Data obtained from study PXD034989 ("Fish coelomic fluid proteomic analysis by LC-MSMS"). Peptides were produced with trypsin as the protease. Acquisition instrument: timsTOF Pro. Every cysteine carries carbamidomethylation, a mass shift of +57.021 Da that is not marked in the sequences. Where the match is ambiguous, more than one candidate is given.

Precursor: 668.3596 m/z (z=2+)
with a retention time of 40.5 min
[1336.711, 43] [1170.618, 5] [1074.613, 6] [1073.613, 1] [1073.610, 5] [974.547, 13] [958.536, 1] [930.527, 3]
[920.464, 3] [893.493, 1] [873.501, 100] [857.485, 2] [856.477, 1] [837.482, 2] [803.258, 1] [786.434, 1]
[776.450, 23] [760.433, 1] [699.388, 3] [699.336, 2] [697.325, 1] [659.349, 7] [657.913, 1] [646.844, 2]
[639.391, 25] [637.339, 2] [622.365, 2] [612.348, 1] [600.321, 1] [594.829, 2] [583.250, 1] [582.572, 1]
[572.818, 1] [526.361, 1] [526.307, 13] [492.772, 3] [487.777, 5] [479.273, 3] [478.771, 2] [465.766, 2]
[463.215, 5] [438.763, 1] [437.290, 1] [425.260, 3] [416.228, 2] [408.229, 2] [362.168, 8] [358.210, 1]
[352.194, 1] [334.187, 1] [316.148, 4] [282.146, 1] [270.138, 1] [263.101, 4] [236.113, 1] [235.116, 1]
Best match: FDVTPHLTHLR 99%
Chemical formula: C61H94N18O16
Theoretical neutral mass: 1334.7095 Da
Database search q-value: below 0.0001
From protein: Uncharacterized protein LOC109104172 isoform X3 (LOC109104172, A0A9R0BH85)
Residues: 144-154
Ion assignments:
[1336.711, 43](unassigned) [1170.618, 5](unassigned) [1074.613, 6](unassigned) [1073.613, 1](y9) [1073.610, 5](unassigned) [974.547, 13](y8) [958.536, 1](unassigned) [930.527, 3](unassigned)
[920.464, 3](unassigned) [893.493, 1](unassigned) [873.501, 100](y7) [857.485, 2](unassigned) [856.477, 1](y7-NH3) [837.482, 2](unassigned) [803.258, 1](unassigned) [786.434, 1](unassigned)
[776.450, 23](y6) [760.433, 1](unassigned) [699.388, 3](internal PHLTHL) [699.336, 2](unassigned) [697.325, 1](b6) [659.349, 7](parent-H2O++) [657.913, 1](unassigned) [646.844, 2](unassigned)
[639.391, 25](y5) [637.339, 2](unassigned) [622.365, 2](y5-NH3) [612.348, 1](unassigned) [600.321, 1](unassigned) [594.829, 2](y10++) [583.250, 1](unassigned) [582.572, 1](unassigned)
[572.818, 1](unassigned) [526.361, 1](unassigned) [526.307, 13](y4) [492.772, 3](unassigned) [487.777, 5](y8++) [479.273, 3](unassigned) [478.771, 2](y8-H2O++) [465.766, 2](unassigned)
[463.215, 5](b4) [438.763, 1](unassigned) [437.290, 1](unassigned) [425.260, 3](y3) [416.228, 2](unassigned) [408.229, 2](y3-NH3) [362.168, 8](b3) [358.210, 1](unassigned)
[352.194, 1](internal HLT) [334.187, 1](internal HLT-H2O) [316.148, 4](internal DVT) [282.146, 1](unassigned) [270.138, 1](unassigned) [263.101, 4](b2) [236.113, 1](unassigned) [235.116, 1](internal PH)